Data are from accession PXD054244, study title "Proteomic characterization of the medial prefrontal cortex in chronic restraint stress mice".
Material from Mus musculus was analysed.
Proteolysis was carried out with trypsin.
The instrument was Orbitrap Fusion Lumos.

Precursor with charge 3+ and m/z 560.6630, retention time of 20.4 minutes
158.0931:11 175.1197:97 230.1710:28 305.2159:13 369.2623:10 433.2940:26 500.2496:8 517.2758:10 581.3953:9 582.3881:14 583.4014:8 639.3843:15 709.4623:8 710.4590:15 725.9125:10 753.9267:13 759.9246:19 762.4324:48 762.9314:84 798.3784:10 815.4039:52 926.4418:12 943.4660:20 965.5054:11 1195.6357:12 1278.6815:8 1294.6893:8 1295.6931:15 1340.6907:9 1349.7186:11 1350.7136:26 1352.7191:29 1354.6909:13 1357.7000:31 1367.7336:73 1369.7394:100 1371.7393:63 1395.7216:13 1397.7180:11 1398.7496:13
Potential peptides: {"[TMTpro]-K[TMTpro]QPSNNLDR": "99%"}
Precursor error: +3.6 ppm; Intensity explained: 29%; Backbone bonds with an ion: 5 of 8; Species: Mus musculus; Neutral mass: 1678.967 Da; Order not shown by the fragments: P3-N5, L7-D8
Matched peaks:
158.0931 11 y1-NH3
175.1197 97 y1
230.1710 28 n/a
305.2159 13 cleaved tag
369.2623 10 b1 2+
433.2940 26 b2 2+
500.2496 8 y4-NH3
517.2758 10 y4
581.3953 9 n/a
582.3881 14 n/a
583.4014 8 n/a
639.3843 15 b6 2+
709.4623 8 n/a
710.4590 15 n/a
725.9125 10 n/a
753.9267 13 n/a
759.9246 19 n/a
762.4324 48 n/a
762.9314 84 n/a
798.3784 10 y7-NH3
815.4039 52 y7
926.4418 12 y8-NH3
943.4660 20 y8
965.5054 11 n/a
1195.6357 12 n/a
1278.6815 8 n/a
1294.6893 8 n/a
1295.6931 15 n/a
1340.6907 9 n/a
1349.7186 11 n/a
1350.7136 26 n/a
1352.7191 29 n/a
1354.6909 13 n/a
1357.7000 31 n/a
1367.7336 73 n/a
1369.7394 100 n/a
1371.7393 63 n/a
1395.7216 13 n/a
1397.7180 11 n/a
1398.7496 13 n/a